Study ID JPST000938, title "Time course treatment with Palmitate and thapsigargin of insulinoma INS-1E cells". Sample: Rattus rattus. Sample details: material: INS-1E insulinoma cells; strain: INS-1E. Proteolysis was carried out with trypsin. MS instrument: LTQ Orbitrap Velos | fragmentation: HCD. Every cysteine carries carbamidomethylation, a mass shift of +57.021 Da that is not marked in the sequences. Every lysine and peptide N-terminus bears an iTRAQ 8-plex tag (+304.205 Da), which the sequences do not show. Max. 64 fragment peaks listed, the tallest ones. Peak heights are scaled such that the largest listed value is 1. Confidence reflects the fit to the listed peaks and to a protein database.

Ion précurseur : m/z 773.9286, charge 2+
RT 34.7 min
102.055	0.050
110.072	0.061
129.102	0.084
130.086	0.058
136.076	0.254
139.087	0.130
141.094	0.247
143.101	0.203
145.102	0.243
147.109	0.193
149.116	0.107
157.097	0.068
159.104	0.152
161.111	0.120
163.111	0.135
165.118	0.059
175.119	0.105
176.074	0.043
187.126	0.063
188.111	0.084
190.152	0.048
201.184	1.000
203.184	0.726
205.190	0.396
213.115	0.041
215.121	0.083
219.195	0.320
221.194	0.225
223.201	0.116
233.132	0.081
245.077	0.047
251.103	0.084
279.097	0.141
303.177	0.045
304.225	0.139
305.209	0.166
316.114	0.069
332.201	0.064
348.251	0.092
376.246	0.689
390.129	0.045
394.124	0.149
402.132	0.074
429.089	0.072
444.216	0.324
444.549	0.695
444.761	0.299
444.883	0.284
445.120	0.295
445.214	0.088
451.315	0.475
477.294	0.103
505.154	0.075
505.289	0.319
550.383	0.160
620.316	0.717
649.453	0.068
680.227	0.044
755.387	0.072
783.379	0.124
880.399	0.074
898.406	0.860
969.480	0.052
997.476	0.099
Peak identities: Imm-E = 102.06, Imm-Y = 136.08, whole tag = 305.21, a1 = 348.25, b1 = 376.25, int(DYD) = 394.12, y1 = 451.32, a2 = 477.29, b2 = 505.29, y2 = 550.38, b3 = 620.32, y3 = 649.45, a4 = 755.39, b4 = 783.38, b5-H2O = 880.40, b5 = 898.41, a6 = 969.48, b6 = 997.48
Match: AEDYDVVK
Estimated probability: 99%
Also possible: nothing close
Monoisotopic mass: 1545.8500 Da
Error: -4.7 ppm
Backbone bonds with an ion: 7 of 7
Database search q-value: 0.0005
Measured neutral mass: 1545.843 Da
Order not shown by the fragments: none